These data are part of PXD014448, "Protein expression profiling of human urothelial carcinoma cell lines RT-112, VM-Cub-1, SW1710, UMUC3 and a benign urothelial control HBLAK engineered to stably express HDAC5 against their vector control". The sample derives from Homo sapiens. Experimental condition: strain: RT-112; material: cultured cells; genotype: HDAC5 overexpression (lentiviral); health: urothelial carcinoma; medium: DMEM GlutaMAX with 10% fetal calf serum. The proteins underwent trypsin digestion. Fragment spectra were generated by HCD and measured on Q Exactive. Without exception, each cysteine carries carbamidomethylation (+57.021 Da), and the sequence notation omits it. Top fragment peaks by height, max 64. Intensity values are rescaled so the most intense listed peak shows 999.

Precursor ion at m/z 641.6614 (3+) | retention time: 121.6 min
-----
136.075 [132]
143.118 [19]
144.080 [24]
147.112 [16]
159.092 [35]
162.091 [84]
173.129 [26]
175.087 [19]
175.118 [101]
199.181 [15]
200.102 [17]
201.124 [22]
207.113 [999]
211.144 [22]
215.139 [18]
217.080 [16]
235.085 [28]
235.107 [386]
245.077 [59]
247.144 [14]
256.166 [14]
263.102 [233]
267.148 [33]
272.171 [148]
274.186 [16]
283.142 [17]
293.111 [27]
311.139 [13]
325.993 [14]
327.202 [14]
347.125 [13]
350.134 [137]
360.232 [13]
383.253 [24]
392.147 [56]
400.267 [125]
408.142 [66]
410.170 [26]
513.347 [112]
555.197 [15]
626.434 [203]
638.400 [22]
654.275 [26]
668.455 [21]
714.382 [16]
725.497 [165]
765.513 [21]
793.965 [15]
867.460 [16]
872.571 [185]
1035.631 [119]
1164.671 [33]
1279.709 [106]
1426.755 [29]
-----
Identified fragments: {"207.113": "a2", "235.107": "b2", "263.102": "internal-FD", "626.434": "y5", "872.571": "y7", "725.497": "y6", "272.171": "y2", "350.134": "b3", "136.075": "Imm-Y", "400.267": "y3", "1035.631": "y8", "513.347": "y4", "1279.709": "y10", "175.118": "y1", "408.142": "internal-DEY", "245.077": "internal-DE", "392.147": "internal-FDE", "1164.671": "y9", "1426.755": "y11", "293.111": "internal-EY", "410.170": "internal-FDF", "283.142": "internal-YF-CO", "217.080": "internal-DE-CO", "247.144": "internal-FV", "311.139": "internal-YF"}
Candidates, best first: {"SFDFFDEYFVLLKPR": "very strong"}
Elemental formula: C95H131N19O24
Calculated monoisotopic mass: 1921.9614 Da
Explained intensity: 85%
Backbone bonds with an ion: 13 of 14
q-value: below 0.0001
Organism: Homo sapiens
Precursor neutral mass: 1921.962 Da
Residues whose order the peaks leave open: S1-F2